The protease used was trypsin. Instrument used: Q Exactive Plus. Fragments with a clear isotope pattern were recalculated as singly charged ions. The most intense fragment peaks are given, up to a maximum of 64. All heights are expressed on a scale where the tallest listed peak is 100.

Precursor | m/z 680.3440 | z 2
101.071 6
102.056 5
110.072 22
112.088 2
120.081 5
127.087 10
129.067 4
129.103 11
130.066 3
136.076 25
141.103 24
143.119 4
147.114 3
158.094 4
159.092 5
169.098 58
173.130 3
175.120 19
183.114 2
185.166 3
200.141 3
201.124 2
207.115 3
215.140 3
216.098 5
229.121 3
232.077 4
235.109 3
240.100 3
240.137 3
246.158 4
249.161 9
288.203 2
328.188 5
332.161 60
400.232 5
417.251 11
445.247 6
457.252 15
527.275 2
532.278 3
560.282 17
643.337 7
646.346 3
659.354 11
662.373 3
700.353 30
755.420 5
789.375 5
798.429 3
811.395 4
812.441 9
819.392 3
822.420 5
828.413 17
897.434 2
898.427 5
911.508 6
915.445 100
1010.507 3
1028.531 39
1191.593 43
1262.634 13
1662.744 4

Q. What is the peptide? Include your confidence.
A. PAYISQGWGPQR (confidence 0.99)

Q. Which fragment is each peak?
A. 101.071 (immonium Q), 112.088 (immonium R-NH3), 136.076 (immonium Y), 141.103 (a2), 158.094 (y1-NH3), 159.092 (immonium W), 169.098 (b2), 173.130 (IS-CO internal), 175.120 (y1), 183.114 (IS-H2O internal), 201.124 (IS internal), 207.115 (AY-CO internal), 216.098 (SQ internal), 235.109 (AY internal), 332.161 (b3), 400.232 (y3), 417.251 (a4), 445.247 (b4), 457.252 (y4), 532.278 (b5), 643.337 (y5), 700.353 (y6), 828.413 (y7), 897.434 (y8-H2O), 898.427 (y8-NH3), 915.445 (y8), 1028.531 (y9), 1191.593 (y10), 1262.634 (y11)

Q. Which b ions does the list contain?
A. b2, b3, b4 and b5.